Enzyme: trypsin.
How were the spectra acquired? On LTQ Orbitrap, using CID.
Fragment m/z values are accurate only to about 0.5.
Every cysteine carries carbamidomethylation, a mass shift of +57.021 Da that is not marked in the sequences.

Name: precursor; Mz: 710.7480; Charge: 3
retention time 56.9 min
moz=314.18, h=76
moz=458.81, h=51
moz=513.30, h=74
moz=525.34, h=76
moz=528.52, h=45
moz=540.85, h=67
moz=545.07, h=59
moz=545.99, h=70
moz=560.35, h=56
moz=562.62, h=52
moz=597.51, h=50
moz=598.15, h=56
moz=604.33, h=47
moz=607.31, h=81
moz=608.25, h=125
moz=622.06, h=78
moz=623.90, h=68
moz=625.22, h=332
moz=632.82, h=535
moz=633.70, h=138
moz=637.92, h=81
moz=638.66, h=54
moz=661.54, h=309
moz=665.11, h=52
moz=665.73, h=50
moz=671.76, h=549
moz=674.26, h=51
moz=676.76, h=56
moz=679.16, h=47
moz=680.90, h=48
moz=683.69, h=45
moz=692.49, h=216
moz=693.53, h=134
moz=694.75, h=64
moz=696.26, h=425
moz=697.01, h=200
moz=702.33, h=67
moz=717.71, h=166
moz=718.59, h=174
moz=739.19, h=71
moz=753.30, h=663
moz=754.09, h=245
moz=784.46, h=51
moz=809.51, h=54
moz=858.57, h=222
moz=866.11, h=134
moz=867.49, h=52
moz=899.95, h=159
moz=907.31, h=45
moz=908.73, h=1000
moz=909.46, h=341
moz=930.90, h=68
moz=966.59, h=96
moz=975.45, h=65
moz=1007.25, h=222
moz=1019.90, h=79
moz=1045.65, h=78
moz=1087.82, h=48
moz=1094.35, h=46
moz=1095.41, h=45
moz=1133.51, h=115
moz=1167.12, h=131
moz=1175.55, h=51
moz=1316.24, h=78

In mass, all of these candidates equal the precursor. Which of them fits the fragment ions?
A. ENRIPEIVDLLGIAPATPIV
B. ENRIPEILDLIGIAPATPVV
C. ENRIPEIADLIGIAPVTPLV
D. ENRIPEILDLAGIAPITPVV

Answer: D
Matching b and y ions: 4 for A, 8 for B, 12 for C and 17 for D.

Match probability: 99%
Peak labels:
908.73	b(17)^2+
753.30	b(14)^2+
632.82	b(11)^2+
696.26	y(7)
625.22	y(6)
661.54	b(12)^2+
858.57	b(16)^2+
1007.25	b(19)^2+
717.71	b(13)^2+
899.95	b(17)-H2O^2+
866.11	y(9) or y(17)^2+
607.31	y(6)-H2O
314.18	y(3)
513.30	b(4)
739.19	b(6)
540.85	b(9)^2+
809.51	y(8)
1175.55	b(10)-H2O